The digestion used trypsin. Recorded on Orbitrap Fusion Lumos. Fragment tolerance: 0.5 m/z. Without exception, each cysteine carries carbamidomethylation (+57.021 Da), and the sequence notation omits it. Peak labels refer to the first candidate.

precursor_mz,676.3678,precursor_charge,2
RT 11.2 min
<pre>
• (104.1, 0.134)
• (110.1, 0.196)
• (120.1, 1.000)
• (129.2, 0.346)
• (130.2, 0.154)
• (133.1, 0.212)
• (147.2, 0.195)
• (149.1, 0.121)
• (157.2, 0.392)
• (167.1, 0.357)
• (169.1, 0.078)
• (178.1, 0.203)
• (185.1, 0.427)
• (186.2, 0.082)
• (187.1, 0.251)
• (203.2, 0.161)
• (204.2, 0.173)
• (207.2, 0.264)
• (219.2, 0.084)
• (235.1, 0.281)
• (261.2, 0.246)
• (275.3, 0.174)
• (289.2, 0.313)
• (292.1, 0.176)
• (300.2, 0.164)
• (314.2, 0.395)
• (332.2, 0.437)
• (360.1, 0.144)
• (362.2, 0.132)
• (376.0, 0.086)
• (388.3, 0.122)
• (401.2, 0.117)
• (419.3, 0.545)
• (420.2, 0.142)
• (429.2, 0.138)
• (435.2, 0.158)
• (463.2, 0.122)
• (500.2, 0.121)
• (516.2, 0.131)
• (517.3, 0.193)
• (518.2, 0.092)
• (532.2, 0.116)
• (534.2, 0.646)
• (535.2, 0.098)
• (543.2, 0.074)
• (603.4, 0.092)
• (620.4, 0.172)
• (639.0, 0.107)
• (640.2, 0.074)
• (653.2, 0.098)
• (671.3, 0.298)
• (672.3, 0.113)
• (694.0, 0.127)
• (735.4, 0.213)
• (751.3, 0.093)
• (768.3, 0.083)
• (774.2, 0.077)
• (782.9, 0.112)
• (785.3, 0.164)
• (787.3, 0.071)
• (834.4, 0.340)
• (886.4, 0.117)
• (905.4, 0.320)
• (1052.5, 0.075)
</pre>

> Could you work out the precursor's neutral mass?
First m/z − 1.00728, then × 2: 1350.721 Da.

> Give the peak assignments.
y(1) +K = 147.2, y(2) +K = 275.3, y(3) +L = 388.3, y(5) +TM = 620.4, y(6) +D = 735.4, y(7) +V = 834.4, y(8) +A = 905.4, y(9) +F = 1052.5, b(2) +EG = 187.1, b(3) +I = 300.2, y(1)-18 = 129.2, b(2)-18 = 169.1, b(4)-18 = 429.2, b(5)-18 = 500.2, a(4) = 419.3, imm(M) = 104.1, imm(F) = 120.1

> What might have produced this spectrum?
  EGIFAVDTMLKK (confidence 99%)

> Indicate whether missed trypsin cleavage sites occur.
Yes, 1: after K11.

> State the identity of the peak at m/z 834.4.
Ion y(7) is the peak at m/z 834.4: the last 7 residues (VDTMLKK), charge 1+.

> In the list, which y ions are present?
y1, y2, y3, y5, y6, y7, y8 and y9.

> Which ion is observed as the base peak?
The annotation at m/z 120.1 is imm(F), which stands for the immonium ion of phenylalanine.